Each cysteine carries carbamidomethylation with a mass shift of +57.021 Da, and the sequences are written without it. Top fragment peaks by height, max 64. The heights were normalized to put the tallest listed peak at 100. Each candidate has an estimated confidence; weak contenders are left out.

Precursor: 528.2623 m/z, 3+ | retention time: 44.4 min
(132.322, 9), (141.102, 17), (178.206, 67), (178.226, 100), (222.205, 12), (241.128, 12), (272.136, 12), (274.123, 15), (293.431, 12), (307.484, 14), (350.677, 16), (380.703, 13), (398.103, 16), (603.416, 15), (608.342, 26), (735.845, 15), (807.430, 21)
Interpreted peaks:
y5+	608.342
y7+	807.430
b2+	274.123
Putative peptide: LCEK(gg)MAQFDAKK
ID confidence: very likely, 85%
Other candidates: anything else (long shot, 15%)
Monoisotopic mass: 1581.7643 Da | Mass error: +0.5 ppm | Backbone bonds with an ion: 3 of 11 | Organism: Homo sapiens | Observed mass: 1581.765 Da

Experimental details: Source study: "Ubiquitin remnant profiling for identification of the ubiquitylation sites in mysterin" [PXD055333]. The sample was prepared from Homo sapiens. The study maps ubiquitylation sites in the ubiquitin ligase mysterin by ubiquitin remnant (K-ε-GG) profiling. HEK293T cells transiently expressed FLAG-tagged wild-type mysterin or its RING finger, RZ finger, ATPase, or combined mutants, or an empty mock control, each in duplicate. Conditions of this sample: strain: HEK293T; material: cells; extract: K-ε-GG ubiquitin remnant peptide enrichment. The proteins were cleaved with trypsin. The spectra come from Orbitrap Fusion Lumos, and fragmentation was by HCD.